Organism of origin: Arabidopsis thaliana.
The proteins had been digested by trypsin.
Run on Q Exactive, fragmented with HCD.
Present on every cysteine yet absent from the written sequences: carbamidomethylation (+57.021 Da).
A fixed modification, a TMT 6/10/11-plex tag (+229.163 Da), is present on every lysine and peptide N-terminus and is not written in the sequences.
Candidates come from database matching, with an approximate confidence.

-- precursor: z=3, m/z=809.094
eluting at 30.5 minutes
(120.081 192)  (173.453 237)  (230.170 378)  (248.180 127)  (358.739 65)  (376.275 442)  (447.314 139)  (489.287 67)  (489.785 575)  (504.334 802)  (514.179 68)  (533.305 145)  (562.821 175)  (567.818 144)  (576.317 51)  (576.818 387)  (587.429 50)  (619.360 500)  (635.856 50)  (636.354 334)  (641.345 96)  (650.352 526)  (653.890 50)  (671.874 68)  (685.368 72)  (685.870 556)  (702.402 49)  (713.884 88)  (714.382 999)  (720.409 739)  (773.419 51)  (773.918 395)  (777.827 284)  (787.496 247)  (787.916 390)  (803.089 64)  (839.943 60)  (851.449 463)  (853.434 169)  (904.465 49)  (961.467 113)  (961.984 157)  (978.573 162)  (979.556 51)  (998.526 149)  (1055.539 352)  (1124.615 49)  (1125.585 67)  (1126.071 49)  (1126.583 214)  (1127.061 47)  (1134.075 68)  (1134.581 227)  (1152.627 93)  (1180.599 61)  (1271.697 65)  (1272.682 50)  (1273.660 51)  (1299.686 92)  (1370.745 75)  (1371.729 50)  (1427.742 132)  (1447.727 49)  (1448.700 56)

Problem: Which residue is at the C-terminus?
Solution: That is lysine (K).

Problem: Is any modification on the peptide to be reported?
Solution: The answer is no.

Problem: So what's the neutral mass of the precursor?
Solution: The value is 2424.260 Da, the product of (m/z − 1.00728) and 3.

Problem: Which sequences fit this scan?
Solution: KEFDSSFAGFMTDGAK
Match confidence: 99%
Could also be: nothing close

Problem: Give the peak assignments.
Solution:
  120.08 F immonium
  230.17 cleaved tag
  358.74 b2 2+
  376.28 y1
  447.31 y2
  489.79 b4 2+
  504.33 y3
  533.31 b5 2+
  567.82 b6-H2O 2+
  576.82 b6 2+
  587.43 b1
  619.36 y4
  641.35 b7-H2O 2+
  650.35 b7 2+
  685.87 b8 2+
  702.40 y5-H2O
  714.38 b9 2+
  720.41 y5
  787.92 b10 2+
  803.09 p-H2O 3+
  851.45 y6
  853.43 b11 2+
  961.47 b13 2+
  978.57 b4
  998.53 y7
  1055.54 y8
  1126.58 y9
  1152.63 b6
  1271.70 a7
  1273.66 y10
  1299.69 b7
  1370.75 b8
  1427.74 b9
  1447.73 y12